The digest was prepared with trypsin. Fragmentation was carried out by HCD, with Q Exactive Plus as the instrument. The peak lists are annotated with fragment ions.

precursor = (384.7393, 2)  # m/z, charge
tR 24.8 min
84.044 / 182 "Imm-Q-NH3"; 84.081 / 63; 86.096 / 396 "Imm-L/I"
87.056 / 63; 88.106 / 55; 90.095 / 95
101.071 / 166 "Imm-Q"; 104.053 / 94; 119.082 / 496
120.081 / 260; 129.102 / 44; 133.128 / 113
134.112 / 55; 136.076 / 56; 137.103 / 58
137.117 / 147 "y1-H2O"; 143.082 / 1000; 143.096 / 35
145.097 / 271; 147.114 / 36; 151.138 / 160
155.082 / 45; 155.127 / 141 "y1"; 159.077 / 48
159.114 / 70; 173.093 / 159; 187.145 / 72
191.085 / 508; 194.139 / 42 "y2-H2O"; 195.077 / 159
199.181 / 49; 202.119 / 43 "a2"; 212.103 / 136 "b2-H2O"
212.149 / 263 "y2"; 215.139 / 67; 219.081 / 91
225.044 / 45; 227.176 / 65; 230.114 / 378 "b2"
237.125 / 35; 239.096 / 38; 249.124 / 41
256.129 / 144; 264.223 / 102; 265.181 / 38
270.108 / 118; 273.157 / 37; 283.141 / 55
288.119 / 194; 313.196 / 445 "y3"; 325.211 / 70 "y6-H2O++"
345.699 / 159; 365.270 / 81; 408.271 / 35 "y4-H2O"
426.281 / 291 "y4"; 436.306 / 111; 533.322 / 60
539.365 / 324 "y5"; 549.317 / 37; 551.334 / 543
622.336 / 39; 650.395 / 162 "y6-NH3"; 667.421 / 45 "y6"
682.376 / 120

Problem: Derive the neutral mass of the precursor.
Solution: 767.464 Da. Working: subtract the proton mass 1.00728 from the m/z, then multiply by 2.

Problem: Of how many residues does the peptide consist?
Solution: Peptide length = 7 residues.

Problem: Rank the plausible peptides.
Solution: {"TQILTGK(+8.01)": "firm, 99%"}

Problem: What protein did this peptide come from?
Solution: Integral membrane protein 2A (ITM2A, O43736), residues 31 to 37.